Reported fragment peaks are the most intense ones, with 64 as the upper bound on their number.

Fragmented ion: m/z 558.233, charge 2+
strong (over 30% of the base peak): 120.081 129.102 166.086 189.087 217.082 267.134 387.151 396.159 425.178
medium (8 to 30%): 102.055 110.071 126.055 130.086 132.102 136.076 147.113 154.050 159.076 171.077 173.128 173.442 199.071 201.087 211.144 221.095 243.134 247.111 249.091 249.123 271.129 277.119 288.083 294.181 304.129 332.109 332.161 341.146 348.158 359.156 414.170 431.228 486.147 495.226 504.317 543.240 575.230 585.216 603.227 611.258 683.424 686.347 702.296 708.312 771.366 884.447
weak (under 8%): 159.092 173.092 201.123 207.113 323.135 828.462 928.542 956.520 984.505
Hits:
1) SEDDGVVM[Oxidation]TF (very high)
Calculated mass: 1114.4489 Da
Backbone bonds with an ion: 6 of 9
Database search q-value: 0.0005
From protein: Protein AATF (AATF, Q9NY61)
Residues: 203-212
Organism: Homo sapiens
Order not shown by the fragments: S1-E2, D4-V6
Annotated peaks: Imm-E at 102.055, Imm-F at 120.081, y1 at 166.086, a2 at 189.087, b2-H2O at 199.071, b2 at 217.082, int(M[Oxidation]T-CO) at 221.095, int(VM[Oxidation]) at 247.111, int(M[Oxidation]T) at 249.091, y2-H2O at 249.123, y2 at 267.134, int(DDG) at 288.083, b3 at 332.109, int(VM[Oxidation]T) at 348.158, int(DDGV) at 387.151, y3-H2O at 396.159, y3 at 414.170, b5-H2O at 486.147, y4-H2O at 495.226, a6 at 575.230, b6-H2O at 585.216, b6 at 603.227, b7 at 702.296

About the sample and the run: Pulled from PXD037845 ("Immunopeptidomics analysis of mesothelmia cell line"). The sample was sourced from Homo sapiens. No protease was added before measurement. Instrument of acquisition: Orbitrap Fusion.